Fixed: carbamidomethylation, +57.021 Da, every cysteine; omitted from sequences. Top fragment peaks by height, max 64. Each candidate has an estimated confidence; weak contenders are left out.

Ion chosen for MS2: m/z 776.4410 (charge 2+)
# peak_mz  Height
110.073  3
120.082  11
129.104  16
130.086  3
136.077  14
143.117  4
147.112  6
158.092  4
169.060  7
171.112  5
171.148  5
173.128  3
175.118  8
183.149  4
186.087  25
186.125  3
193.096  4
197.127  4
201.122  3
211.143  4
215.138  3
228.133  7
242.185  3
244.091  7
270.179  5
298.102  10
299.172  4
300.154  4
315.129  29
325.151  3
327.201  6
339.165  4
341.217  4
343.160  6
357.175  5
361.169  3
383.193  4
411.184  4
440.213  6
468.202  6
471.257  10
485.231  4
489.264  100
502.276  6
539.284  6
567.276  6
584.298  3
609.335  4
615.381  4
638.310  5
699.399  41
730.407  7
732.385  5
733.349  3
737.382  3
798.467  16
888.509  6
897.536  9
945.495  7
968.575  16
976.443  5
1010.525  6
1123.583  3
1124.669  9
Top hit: ANELGVAVVPIPGSTK (confidence 98%)
Mods: none; Chemical formula: C69H118N18O22; Matched intensity: 71%; Bond coverage: 10 of 15; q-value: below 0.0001; Protein's organism: Phaeodactylum tricornutum; Order not shown by the fragments: A1-N2, P10-I11, P12-T15
What each peak is:
130.09  y1-NH3+
143.12  internal-LG-CO
147.11  y1+
158.09  a2+
169.06  b2-NH3+
171.11  internal-LG
183.15  internal-PI-CO
186.09  b2+
197.13  internal-VP
211.14  internal-PI
228.13  internal-GVA
244.09  internal-NE
270.18  internal-LGV
298.10  b3-NH3+
300.15  internal-ELG
315.13  b3+
327.20  internal-GVAV
339.17  internal-NEL-H2O
341.22  internal-LGVA
343.16  internal-PGST
357.18  internal-NEL
411.18  b4-NH3+
468.20  b5-NH3+
471.26  y5-H2O+
485.23  b5+
489.26  y5+
567.28  b6-NH3+
584.30  b6+
638.31  b7-NH3+
699.40  y7+
737.38  b8-NH3+
798.47  y8+
897.54  y9+
968.58  y10+
1124.67  y12+

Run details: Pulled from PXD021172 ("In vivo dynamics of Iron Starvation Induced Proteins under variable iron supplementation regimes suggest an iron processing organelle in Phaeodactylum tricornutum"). Organism(s): Phaeodactylum tricornutum. Sample conditions: material: cells. Protease: trypsin. Measurements were performed with Q Exactive Plus as the instrument.